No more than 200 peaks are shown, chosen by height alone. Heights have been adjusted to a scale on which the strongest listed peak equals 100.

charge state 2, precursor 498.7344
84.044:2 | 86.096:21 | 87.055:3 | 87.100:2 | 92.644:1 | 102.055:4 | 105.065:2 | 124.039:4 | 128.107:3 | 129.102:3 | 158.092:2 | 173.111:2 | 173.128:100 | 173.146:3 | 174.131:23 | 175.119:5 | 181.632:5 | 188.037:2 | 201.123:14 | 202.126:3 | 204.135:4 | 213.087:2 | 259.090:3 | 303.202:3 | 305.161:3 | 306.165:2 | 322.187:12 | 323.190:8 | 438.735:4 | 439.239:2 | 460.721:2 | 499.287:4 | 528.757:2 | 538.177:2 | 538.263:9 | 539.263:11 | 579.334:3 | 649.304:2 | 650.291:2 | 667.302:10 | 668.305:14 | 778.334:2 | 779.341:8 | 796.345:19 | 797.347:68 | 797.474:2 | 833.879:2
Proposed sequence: SIEESEFR (99%)
Modified residues: none; Formula: C42H65N11O17; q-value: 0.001; Observed mass: 995.454 Da; Specificity: one end was not made by the enzyme; Order not fixed by the main ion series: S1-I2, S5-E6
Peak labels: 175.119 is y1, 322.187 is y2, 538.263 is y4, 667.302 is y5, 796.345 is y6, 201.123 is b2, 158.092 is y1-NH3, 305.161 is y2-NH3, 778.334 is y6-H2O, 173.128 is a2, 259.090 is internal-EE, 84.044 is E-H2O immonium, 86.096 is L/I immonium, 102.055 is E immonium, 87.100 is L/I immonium 13C, 174.131 is a2 13C, 202.126 is b2 13C

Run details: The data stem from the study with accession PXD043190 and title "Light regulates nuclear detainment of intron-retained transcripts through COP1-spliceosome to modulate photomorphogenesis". Sample origin: Arabidopsis thaliana. Sample conditions: genotype: DCS2 overexpression (YFP tag); treatment: immunoprecipitation bait DCS2 (YFP tag). Enzymatic digestion was performed using trypsin. Tandem mass spectra were obtained on Orbitrap Fusion by means of HCD fragmentation.